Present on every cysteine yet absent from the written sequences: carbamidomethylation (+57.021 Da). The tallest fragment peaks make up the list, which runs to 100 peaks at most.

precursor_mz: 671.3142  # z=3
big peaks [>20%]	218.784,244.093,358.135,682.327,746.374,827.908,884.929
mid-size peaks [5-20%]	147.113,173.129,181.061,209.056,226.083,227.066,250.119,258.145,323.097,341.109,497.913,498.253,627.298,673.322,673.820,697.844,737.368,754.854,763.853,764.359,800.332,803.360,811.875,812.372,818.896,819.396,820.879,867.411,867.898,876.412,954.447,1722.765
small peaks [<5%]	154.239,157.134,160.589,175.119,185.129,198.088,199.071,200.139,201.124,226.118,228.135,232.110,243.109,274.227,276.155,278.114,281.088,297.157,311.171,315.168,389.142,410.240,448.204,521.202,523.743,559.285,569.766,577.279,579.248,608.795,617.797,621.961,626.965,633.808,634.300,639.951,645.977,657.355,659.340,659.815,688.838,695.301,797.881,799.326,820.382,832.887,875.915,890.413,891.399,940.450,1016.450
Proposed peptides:
- DQNYPGAIAIHHPNVAEK and a calcium ion in place of two protons (+37.947 Da), position not fixed by the fragments (confidence 0.40)
Marked peaks:
ion	m/z
y14^2	746.374
b2	244.093
y16^2	884.929
y15^2	827.908
b3	358.135
y14-H2O^2	737.368
b2-NH3	227.066
y16-NH3^2	876.412
y13^2	697.844
internal-NY-CO	250.119
b2-H2O	226.083
b3-NH3	341.109
y15-NH3^2	819.396
y1	147.113
y15-H2O^2	818.896
y13-H2O^2	688.838
y11^2	633.808
y16-H2O^2	875.915
b4	521.202
y6	695.301
y17-NH3^2	940.450
internal-NY	278.114
internal-QN	243.109
y10^2	577.279
internal-AI	185.129
internal-PGAIA	410.240
internal-AI-CO	157.134
internal-PNV	311.171
internal-PGA	226.118

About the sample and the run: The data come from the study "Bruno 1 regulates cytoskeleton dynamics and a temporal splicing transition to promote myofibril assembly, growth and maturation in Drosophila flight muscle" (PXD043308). Organism(s): Drosophila melanogaster. Experimental condition: material: flight muscle. Digested with trypsin. The mass spectrometer used was Q Exactive HF, with HCD as the fragmentation method.